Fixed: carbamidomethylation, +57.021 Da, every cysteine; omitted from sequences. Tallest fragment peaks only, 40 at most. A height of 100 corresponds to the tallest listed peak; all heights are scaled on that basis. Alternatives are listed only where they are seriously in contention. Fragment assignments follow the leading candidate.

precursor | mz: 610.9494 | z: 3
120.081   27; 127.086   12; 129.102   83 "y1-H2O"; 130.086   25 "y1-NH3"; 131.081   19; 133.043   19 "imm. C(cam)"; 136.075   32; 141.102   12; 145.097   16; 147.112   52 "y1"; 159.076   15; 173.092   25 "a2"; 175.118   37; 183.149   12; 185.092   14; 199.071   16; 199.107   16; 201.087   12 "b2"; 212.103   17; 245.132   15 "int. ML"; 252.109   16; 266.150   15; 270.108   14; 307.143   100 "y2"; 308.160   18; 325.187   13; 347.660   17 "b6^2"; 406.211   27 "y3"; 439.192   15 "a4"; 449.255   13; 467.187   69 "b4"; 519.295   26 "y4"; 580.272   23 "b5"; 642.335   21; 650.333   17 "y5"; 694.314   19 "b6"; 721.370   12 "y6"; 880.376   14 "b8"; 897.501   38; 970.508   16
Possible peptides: {"[Delta:H(2)C(2)]-SSEHINEGETAMLVCK": "90%"}
PTMs: an acetaldehyde adduct on the N-terminus; Matched intensity: 58%; Bonds covered: 11 of 15; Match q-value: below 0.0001; Protein match: Basigin (BSG, P35613); Protein positions: 228-243

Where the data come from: Species of origin: Homo sapiens. Conditions of this sample: strain: OCI-AML5; material: cells. Proteins were proteolysed with trypsin. MS instrument: Q Exactive HF | fragmentation: HCD.